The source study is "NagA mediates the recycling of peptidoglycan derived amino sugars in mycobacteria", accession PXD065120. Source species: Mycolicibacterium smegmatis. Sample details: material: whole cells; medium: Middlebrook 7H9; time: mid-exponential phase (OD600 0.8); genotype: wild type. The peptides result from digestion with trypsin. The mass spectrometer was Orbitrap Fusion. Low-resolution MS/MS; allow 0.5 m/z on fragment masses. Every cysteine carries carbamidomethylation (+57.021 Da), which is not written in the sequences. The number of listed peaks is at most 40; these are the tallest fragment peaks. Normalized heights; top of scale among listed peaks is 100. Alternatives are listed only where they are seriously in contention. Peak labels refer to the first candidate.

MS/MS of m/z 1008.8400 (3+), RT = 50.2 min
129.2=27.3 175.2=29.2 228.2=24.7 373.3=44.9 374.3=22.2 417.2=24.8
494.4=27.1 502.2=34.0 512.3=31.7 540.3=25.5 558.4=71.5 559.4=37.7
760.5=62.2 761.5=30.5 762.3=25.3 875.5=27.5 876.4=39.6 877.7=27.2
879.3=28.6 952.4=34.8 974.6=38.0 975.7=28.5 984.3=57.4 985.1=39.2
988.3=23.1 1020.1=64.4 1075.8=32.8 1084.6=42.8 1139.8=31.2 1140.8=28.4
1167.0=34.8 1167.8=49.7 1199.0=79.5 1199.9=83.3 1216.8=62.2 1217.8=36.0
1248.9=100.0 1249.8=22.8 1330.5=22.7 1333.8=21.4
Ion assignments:
- y1, 175.2
- y3, 373.3
- y5, 558.4
- y7, 760.5
- y8, 875.5
- y9, 974.6
- y16 2+, 879.3
- y18 2+, 984.3
- y22 2+, 1199.0
- b2, 129.2
- b6, 417.2
- b11 2+, 494.4
- b22 2+, 1075.8
- y5-H2O, 540.3
- b7-H2O, 512.3
- b24-H2O 2+, 1167.8
- y7 isotope, 761.5
- y9 isotope, 975.7
Candidates, best first: {"GASSGGIVTQEAPIHVSNVM(ox)VVDSDGKPTR": 0.90}
Modifications: oxidation on M20; Theoretical neutral mass: 3023.4982 Da; Precursor error: -0.0 ppm; Matched intensity: 46%; Bond coverage: 12 of 29; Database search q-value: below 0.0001; From protein: Large ribosomal subunit protein uL24 (rplX, A0QSG0); Residues: 53-82; Organism: Mycolicibacterium smegmatis; Measured neutral mass: 3023.498 Da